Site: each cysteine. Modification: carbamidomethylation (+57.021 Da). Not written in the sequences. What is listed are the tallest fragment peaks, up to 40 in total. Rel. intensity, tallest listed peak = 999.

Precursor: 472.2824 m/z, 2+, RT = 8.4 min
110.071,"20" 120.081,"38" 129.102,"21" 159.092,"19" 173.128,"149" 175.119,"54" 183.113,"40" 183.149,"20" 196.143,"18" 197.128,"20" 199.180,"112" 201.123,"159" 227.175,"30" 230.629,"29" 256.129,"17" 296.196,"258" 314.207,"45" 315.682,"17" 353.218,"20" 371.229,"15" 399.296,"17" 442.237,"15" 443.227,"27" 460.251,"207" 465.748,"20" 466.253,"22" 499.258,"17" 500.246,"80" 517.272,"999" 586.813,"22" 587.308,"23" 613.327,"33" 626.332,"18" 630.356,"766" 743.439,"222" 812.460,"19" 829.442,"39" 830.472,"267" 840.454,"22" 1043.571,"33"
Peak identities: 175.12 -> y1, 460.25 -> y4, 230.63 -> y4++, 517.27 -> y5, 630.36 -> y6, 315.68 -> y6++, 743.44 -> y7, 830.47 -> y8, 201.12 -> b2, 314.21 -> b3, 442.24 -> y4-H2O, 443.23 -> y4-NH3, 499.26 -> y5-H2O, 500.25 -> y5-NH3, 613.33 -> y6-NH3, 812.46 -> y8-H2O, 183.11 -> b2-H2O, 296.20 -> b3-H2O, 173.13 -> a2, 199.18 -> int II-CO, 227.18 -> int II, 256.13 -> int GPT, 371.23 -> int SIIG
Interpretation: LSIIGPTSR
ID confidence: confident
Mods: none
Formula: C41H74N12O13
Error: +0.4 ppm
Explained intensity: 90%
Bond coverage: 6 of 8
Measured neutral mass: 942.550 Da
Residues the ladder does not order: P6-S8

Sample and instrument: The study provides deep proteomes of cell line models used in SARS-CoV-2 research (Calu-3, Caco-2, ACE2-transfected A549, Vero E6) and follows proteome changes upon SARS-CoV-2 infection of Vero E6 cells. It also builds spectral libraries for DIA and PRM assays of viral proteins. Digestion protease: trypsin. Analysis was carried out on Orbitrap Fusion Lumos.